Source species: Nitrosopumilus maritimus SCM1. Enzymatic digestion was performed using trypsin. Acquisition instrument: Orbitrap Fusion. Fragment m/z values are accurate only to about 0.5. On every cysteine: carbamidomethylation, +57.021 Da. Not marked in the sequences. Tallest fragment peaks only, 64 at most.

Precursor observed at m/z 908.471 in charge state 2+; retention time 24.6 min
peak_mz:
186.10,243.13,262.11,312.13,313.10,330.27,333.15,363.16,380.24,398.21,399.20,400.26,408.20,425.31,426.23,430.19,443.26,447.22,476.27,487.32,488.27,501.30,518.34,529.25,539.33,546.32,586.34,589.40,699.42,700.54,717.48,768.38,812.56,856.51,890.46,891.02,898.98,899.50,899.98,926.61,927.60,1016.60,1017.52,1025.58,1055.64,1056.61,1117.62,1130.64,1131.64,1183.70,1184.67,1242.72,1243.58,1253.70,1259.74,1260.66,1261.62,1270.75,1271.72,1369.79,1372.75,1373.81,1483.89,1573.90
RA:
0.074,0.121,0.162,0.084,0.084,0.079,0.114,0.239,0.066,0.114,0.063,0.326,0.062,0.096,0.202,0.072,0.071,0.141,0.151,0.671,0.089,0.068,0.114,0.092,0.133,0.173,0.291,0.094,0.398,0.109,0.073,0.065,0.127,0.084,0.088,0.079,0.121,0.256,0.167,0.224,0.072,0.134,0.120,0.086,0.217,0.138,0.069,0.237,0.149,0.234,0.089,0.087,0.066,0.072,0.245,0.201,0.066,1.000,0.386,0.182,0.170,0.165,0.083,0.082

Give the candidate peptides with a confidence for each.
FNANVSQENIIVSPGAR (99%)

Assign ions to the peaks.
1270.75: y12 | 487.32: y5 | 699.42: y7 | 1271.72: y12+i | 400.26: y4 | 586.34: y6 | 899.50: parent-H2O^2 | 1183.70: y11 | 926.61: y9 | 1055.64: y10 | 1369.79: y13 | 546.32: b5 | 262.11: b2 | 447.22: b4 | 1056.61: y10+i | 812.56: y8 | 518.34: a5 | 333.15: b3 | 700.54: y7+i | 529.25: b5-NH3 | 488.27: y5+i | 1184.67: y11+i | 890.46: b8 | 1483.89: y14 | 430.19: b4-NH3 | 927.60: y9+i | 1253.70: y12-NH3 | 1117.62: b10

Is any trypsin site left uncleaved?
Missed sites: 0.

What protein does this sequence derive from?
Aminotransferase (Nmar_0546, A9A229), residues 161 to 177.

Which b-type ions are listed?
b2, b3, b4, b5, b8 and b10.